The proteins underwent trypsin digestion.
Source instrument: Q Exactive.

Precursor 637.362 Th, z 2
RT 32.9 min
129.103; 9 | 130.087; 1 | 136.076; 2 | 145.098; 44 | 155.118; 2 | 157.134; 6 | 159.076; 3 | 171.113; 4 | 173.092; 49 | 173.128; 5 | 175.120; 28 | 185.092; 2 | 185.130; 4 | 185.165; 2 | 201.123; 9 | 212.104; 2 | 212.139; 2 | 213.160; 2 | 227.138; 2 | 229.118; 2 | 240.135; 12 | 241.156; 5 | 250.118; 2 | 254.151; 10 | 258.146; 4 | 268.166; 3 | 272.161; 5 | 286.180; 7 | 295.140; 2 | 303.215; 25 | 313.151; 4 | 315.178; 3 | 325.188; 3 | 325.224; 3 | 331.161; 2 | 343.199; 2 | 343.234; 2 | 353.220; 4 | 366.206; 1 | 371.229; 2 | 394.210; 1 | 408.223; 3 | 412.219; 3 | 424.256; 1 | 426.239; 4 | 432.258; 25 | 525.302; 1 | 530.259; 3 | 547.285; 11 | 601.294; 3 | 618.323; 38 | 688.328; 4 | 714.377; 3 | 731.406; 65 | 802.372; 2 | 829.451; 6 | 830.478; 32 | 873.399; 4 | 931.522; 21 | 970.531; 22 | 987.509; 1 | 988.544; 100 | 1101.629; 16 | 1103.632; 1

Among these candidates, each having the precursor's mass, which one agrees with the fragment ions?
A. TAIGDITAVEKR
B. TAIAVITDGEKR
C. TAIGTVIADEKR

The answer is TAIGTVIADEKR, option C.

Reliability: 99%
Ions assigned:
a2 145.098
int AI-CO 157.134
int GT 159.076
int IG 171.113
b2 173.092
int TV-CO 173.128
y1 175.120
int AI 185.130
int VI-CO 185.165
int TV 201.123
int VI 213.160
int EK-H2O 240.135
int IGT-H2O 254.151
int EK 258.146
b3-H2O 268.166
int IGT 272.161
b3 286.180
y2 303.215
b4-H2O 325.188
b4 343.199
y6++ 366.206
int IGTV 371.229
b5-H2O 426.239
y3 432.258
b6-H2O 525.302
y4-NH3 530.259
y4 547.285
y5-NH3 601.294
y5 618.323
y6-NH3 714.377
y6 731.406
y7 830.478
y8 931.522
y9-H2O 970.531
y9 988.544
y10 1101.629